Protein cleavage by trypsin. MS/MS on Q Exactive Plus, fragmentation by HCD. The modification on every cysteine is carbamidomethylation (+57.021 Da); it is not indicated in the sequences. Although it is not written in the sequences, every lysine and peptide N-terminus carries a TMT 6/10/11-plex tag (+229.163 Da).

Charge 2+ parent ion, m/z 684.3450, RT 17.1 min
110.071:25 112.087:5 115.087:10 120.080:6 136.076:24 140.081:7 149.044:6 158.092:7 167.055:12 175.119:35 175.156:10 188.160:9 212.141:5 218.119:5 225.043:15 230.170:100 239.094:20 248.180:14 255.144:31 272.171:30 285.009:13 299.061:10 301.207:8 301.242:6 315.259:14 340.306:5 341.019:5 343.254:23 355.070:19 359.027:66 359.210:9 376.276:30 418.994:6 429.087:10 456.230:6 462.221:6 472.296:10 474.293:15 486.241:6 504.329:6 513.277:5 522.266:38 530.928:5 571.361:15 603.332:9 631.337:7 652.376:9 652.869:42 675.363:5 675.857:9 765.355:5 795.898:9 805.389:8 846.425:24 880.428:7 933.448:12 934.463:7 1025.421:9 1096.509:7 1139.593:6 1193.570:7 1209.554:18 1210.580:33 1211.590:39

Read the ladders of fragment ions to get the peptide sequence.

From precursor m/z 684.3450 and charge 2+, the neutral mass comes to 1366.675 Da.

The y-ion series, read from the C-terminus, with a start of 19.018 (water plus a proton):
y1 175.119: +156.101 = R
y2 272.171: +97.052 = P
y4 522.266: +250.095 = maybe S + Y; order not shown
y6 765.355: +243.089 = maybe D + Q, or E + N, or G + W; order not shown
y8 1025.421: +260.066 = maybe E + M; order not shown
From the last y ion up to MH+: 342.26 = L/I with the terminal +229.16

b series, reading in from the N-terminus, initial value a proton (1.007):
b1 343.254: +342.247 = L/I with the terminal +229.16
b2 474.293: +131.039 = M
b3 603.332: +129.039 = E
b5 846.425: +243.093 = maybe D + Q, or E + N, or G + W; order not shown
b6 933.448: +87.023 = S
b7 1096.509: +163.061 = Y
b8 1193.570: +97.061 = P
Last b ion to whole peptide (MH+, less water): 156.10 = R

These steps get as far as LME<243.093>SYPR, leaving the gaps open. Each L may be isoleucine.

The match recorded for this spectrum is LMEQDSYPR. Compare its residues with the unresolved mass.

Gap 243.093 -> QD (243.086)
Its calculated mass is 1366.675 Da, and the precursor gives 1366.675.

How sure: 0.99
Fragment assignments:
| m/z | ion |
|---|---|
| 230.170 | whole tag |
| 522.266 | y4 |
| 175.119 | y1 |
| 255.144 | y2-NH3 |
| 272.171 | y2 |
| 846.425 | b5 |
| 136.076 | imm. Y |
| 343.254 | b1 |
| 474.293 | b2 |
| 315.259 | a1 |
| 933.448 | b6 |
| 603.332 | b3 |
| 1025.421 | y8 |
| 1193.570 | b8 |
| 1096.509 | b7 |
| 158.092 | y1-NH3 |
| 112.087 | imm. R-NH3 |
| 765.355 | y6 |